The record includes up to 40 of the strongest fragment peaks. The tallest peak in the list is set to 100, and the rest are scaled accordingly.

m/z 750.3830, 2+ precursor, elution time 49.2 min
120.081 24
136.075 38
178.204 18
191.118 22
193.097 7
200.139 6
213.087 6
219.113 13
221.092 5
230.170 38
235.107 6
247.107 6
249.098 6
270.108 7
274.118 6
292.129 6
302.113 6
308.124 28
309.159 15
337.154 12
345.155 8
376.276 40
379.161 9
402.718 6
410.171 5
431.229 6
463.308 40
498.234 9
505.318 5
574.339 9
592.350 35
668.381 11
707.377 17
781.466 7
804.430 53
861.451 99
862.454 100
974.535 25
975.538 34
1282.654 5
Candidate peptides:
- AFSGYLGPDESK[TMT6plex] (confidence 99%)
Mods: a TMT 6/10/11-plex tag on K12; Monoisotopic mass: 1498.7507 Da; Share of listed intensity explained: 80%; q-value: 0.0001; Taxon: Mus musculus
Ions assigned: 120.081 is imm(F) | 136.075 is imm(Y) | 191.118 is a2 | 193.097 is internal GY-CO | 213.087 is internal PD | 219.113 is b2 | 221.092 is internal GY | 230.170 is intact tag | 235.107 is internal FS | 270.108 is internal GPD | 274.118 is internal FSG-H2O | 292.129 is internal FSG | 308.124 is internal SGY | 345.155 is b4-H2O | 376.276 is y1 | 431.229 is y6²⁺ | 463.308 is y2 | 574.339 is y3-H2O | 592.350 is y3 | 707.377 is y4 | 804.430 is y5 | 861.451 is y6 | 862.454 is y6 iso1 | 974.535 is y7

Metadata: The sample under study is from Mus musculus. Liver lysed in 8 M urea/TEAB, digested with LysC and trypsin, TMT 10-plex labelled, basic pH reverse-phase fractionation into 24 fractions, each run 2 h on Easy nLC 1200 with Orbitrap Fusion Lumos, HCD MS2. The sample: run type: fraction series; material: liver; genotype: Hlcs floxed; time: 24 h fasted; tmt mix: eGFP-injected control and iCre-injected Hlcs liver knockout; fraction: 17. Digested with trypsin. The instrument in this experiment was Orbitrap Fusion Lumos; ions were fragmented by HCD.